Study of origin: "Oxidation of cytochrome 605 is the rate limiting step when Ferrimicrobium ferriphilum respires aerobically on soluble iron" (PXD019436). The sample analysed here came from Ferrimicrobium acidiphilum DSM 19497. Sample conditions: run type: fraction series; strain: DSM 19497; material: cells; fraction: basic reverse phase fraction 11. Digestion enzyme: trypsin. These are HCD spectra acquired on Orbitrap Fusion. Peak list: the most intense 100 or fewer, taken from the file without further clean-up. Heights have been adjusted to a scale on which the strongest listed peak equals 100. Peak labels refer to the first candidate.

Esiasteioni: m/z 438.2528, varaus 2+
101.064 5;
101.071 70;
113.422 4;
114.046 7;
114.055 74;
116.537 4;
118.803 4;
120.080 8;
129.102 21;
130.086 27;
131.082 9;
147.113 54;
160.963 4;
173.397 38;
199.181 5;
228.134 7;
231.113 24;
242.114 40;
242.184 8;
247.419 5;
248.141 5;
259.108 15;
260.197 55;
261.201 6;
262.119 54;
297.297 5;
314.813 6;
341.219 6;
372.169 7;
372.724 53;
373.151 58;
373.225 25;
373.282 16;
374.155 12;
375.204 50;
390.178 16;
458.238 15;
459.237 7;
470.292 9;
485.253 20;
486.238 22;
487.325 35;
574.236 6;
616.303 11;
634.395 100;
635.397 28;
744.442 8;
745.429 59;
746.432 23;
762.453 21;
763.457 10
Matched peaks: 634.395 is y5 | 114.055 is b1 | 101.071 is imm Q | 745.429 is y6-17 | 260.197 is y2 | 262.119 is internal-FN | 147.113 is y1 | 375.204 is internal-FNL | 242.114 is b2 | 487.325 is y4 | 635.397 is y5 isotope | 130.086 is y1-17 | 746.432 is y6-17 isotope | 129.102 is y1-18 | 762.453 is y6 | 390.178 is internal-QFN | 373.282 is y3 | 616.303 is b5 | 763.457 is y6 isotope | 470.292 is y4-17 | 120.080 is imm F | 242.184 is y2-18 | 228.134 is internal-NL | 341.219 is internal-NLL | 261.201 is y2 isotope
Leading candidate: (+42.01)-AQFNLLK, probability 99%
Formula: C41H66N10O11
Monoisotopic mass: 874.4913 Da
Share of listed intensity explained: 68%
Bond coverage: 6 of 6
Protein: T4-like virus tail tube protein gp19 (FEAC_09130, A0A0D8FVS7)
Protein positions: 2-8
Neutral mass: 874.491 Da
Stretches of unproven order: none